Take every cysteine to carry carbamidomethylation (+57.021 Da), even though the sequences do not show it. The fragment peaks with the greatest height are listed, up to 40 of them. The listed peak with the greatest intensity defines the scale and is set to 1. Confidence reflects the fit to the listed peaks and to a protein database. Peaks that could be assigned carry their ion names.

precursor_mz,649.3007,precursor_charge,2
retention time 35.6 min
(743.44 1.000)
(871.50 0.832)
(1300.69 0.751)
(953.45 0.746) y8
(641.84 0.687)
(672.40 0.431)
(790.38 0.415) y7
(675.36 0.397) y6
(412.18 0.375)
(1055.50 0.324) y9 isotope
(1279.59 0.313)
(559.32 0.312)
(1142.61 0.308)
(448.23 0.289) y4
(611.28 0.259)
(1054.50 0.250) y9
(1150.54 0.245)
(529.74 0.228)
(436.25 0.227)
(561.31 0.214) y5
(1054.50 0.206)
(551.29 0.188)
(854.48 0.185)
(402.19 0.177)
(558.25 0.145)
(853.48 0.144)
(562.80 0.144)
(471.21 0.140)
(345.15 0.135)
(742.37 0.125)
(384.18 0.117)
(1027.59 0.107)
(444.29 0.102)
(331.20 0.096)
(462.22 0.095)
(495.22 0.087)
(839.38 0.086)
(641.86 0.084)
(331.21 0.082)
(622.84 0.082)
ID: GWTYDNIAAMR [almost certain]
PTMs: none | Error: -4.0 ppm | Explained intensity: 24% | Cleavages seen: 6 of 10 | Source protein: Leucine--tRNA ligase (leuS, B8GW27) | Location: 99-109 | Neutral mass: 1296.587 Da

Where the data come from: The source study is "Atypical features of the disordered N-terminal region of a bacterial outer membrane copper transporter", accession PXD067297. The sample under study is from Caulobacter vibrioides NA1000. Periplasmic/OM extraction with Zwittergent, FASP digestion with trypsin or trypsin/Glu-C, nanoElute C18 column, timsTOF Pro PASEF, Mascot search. Digestion: trypsin. Spectrometer: timsTOF Pro.